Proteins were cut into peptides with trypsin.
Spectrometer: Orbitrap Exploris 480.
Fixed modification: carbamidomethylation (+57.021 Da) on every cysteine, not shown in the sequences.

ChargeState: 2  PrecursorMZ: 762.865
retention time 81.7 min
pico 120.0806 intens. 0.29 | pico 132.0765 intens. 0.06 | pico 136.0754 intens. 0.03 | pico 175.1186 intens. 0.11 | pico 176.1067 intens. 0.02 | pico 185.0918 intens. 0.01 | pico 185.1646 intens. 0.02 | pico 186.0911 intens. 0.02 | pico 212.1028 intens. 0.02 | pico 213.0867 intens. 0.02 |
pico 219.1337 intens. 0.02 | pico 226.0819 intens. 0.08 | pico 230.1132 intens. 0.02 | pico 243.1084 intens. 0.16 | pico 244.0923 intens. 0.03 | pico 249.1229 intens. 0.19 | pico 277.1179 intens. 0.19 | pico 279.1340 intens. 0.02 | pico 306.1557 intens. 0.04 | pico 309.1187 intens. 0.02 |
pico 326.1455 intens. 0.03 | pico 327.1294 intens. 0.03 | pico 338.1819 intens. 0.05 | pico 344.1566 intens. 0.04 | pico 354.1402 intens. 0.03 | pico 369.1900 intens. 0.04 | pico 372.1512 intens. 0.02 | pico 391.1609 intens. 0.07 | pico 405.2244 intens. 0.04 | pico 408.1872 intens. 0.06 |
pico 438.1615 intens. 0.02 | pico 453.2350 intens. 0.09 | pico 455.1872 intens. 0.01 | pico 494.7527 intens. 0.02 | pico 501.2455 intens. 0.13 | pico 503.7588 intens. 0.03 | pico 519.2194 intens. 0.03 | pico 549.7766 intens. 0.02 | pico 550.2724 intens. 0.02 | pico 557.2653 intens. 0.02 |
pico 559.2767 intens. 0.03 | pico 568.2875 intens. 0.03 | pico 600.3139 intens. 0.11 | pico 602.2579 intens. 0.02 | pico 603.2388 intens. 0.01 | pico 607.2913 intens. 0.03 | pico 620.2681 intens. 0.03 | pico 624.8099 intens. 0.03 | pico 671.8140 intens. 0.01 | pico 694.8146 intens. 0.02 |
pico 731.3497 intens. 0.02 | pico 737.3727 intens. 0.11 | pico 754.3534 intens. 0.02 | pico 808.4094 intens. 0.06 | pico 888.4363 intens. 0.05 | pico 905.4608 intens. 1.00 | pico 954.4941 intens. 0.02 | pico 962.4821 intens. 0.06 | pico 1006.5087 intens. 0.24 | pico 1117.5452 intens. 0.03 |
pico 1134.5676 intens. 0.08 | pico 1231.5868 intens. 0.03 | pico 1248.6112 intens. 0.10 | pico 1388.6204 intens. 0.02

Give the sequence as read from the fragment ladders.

The precursor ion at m/z 762.865 carries charge 2+, so its neutral mass is 1523.715 Da.

The y ladder begins at 19.018 (water plus a proton) and is read from the C-terminus:
y1 175.1186: +156.1008 = R
y2 338.1819: +163.0633 = Y
y3 501.2455: +163.0636 = Y
y4 600.3139: +99.0684 = V
y5 737.3727: +137.0588 = H
y6 808.4094: +71.0367 = A
y7 905.4608: +97.0514 = P
y8 1006.5087: +101.0479 = T
y9 1134.5676: +128.0589 = Q
y10 1248.6112: +114.0436 = N
The gap from the last y ion to the whole peptide (MH+) is 276.11, which corresponds to a gap that could be E + F

From a start of one proton (1.007), the b ions read from the N-terminal end:
b2 277.1179: +276.1106 = a gap that could be E + F
b3 391.1609: +114.0430 = N
b4 519.2194: +128.0585 = Q
b5 620.2681: +101.0487 = T

Partial sequence: [276.1106 Da]NQTPAHVYYR.

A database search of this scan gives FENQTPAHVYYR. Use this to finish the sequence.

- FE: calculated 276.111, observed 276.1106
The whole peptide comes to 1523.716 Da, against 1523.715 measured.

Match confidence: high
Peak labels: 120.0806 (Imm-F); 136.0754 (Imm-Y); 175.1186 (y1); 212.1028 (internal QT-H2O); 226.0819 (internal EN-H2O); 230.1132 (internal QT); 243.1084 (internal NQ); 244.0923 (internal EN); 249.1229 (a2); 277.1179 (b2); 306.1557 (internal PAH); 326.1455 (internal NQT-H2O); 338.1819 (y2); 344.1566 (internal NQT); 354.1402 (internal ENQ-H2O); 372.1512 (internal ENQ); 391.1609 (b3); 405.2244 (internal PAHV); 453.2350 (y7++); 494.7527 (y8-H2O++); 501.2455 (y3); 503.7588 (y8++); 519.2194 (b4); 559.2767 (y9-NH3++); 568.2875 (internal PAHVY); 600.3139 (y4); 602.2579 (b5-H2O); 603.2388 (b5-NH3); 620.2681 (b5); 624.8099 (y10++); 731.3497 (internal PAHVYY); 737.3727 (y5); 754.3534 (prec-NH3++); 808.4094 (y6); 888.4363 (y7-NH3); 905.4608 (y7); 1006.5087 (y8); 1117.5452 (y9-NH3); 1134.5676 (y9); 1231.5868 (y10-NH3); 1248.6112 (y10)